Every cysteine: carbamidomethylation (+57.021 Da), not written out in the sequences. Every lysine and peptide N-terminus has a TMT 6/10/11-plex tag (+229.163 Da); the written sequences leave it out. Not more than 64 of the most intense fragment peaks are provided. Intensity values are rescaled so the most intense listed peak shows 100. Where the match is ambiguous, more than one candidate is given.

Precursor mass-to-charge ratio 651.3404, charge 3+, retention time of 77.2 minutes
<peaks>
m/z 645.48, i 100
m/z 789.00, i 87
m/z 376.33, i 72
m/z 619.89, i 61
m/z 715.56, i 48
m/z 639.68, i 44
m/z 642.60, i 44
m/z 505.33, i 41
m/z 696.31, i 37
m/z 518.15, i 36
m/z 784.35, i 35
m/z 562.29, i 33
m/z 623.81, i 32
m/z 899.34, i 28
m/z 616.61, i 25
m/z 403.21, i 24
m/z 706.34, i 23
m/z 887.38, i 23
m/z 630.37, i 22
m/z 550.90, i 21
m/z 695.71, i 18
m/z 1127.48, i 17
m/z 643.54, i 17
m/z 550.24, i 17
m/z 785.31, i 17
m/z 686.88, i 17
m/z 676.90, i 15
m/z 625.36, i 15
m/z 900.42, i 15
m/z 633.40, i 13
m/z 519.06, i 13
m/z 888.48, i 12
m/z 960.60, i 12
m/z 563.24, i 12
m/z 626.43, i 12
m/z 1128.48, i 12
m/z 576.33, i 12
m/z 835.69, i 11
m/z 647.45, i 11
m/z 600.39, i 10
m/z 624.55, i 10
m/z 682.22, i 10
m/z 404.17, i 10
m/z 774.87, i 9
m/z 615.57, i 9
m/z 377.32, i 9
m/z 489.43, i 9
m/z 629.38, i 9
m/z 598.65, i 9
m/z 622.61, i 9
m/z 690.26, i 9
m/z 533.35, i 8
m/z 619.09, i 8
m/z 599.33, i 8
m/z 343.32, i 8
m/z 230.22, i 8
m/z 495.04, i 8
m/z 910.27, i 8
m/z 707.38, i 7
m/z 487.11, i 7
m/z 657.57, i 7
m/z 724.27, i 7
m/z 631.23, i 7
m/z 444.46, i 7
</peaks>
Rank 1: AEGLGMVTEEGSGEK - 99%
Modifications: only the fixed ones; Calculated monoisotopic mass: 1950.9974 Da; Precursor error: +1.0 ppm; Backbone bonds with an ion: 8 of 14; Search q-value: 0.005; Taxon: Mus musculus; Measured neutral mass: 1950.999 Da; Residues the ladder does not order: A1-G3, G5-V7, G11-S12
Ion assignments:
  376.33 y1
  377.32 y1+i
  444.46 b7^2
  487.11 b3
  495.04 b8^2
  505.33 y2
  533.35 y8^2
  550.24 b9-18^2
  562.29 y3
  563.24 y3+i
  600.39 b4
  623.81 b10^2
  629.38 a5
  645.48 prec-18^3
  676.90 y11^2
  686.88 b12-18^2
  696.31 b12^2
  706.34 y5
  707.38 y5+i
  715.56 b13-18^2
  789.00 b14^2
  887.38 b7
  888.48 b7+i

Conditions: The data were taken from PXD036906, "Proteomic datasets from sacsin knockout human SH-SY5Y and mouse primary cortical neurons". The sample is from Mus musculus. For digestion, trypsin was used. The data were collected using CID fragmentation. Expect fragment mass errors of up to 0.5 m/z.